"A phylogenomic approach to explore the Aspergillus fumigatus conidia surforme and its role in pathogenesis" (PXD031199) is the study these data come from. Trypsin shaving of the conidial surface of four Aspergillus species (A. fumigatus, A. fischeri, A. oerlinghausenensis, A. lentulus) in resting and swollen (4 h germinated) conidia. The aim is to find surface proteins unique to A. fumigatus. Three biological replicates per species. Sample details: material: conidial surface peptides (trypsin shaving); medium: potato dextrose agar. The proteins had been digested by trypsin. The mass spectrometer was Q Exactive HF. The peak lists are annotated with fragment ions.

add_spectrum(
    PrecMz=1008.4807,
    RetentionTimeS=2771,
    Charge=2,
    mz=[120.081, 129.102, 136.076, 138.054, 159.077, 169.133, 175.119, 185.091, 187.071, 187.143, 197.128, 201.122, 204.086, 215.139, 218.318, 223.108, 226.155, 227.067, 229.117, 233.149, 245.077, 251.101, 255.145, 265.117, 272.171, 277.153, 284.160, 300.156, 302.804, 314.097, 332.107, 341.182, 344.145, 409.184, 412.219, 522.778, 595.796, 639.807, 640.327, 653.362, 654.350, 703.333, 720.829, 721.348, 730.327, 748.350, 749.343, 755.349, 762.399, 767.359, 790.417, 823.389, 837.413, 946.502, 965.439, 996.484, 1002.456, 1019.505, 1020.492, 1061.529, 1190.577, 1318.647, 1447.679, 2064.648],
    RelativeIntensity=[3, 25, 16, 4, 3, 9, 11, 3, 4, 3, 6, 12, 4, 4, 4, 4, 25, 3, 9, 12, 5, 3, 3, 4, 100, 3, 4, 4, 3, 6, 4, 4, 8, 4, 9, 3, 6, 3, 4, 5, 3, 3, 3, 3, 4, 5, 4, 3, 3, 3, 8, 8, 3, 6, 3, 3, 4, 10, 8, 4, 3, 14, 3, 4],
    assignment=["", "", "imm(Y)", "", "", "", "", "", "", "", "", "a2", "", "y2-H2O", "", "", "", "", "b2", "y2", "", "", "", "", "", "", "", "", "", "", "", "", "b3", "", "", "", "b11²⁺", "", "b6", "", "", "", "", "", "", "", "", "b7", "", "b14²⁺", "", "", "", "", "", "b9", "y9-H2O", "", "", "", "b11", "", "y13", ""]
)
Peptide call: VEDPKADLQHGVDESYTL - very high
Mods: none
Mass error: -0.8 ppm
Backbone bonds with an ion: 9 of 17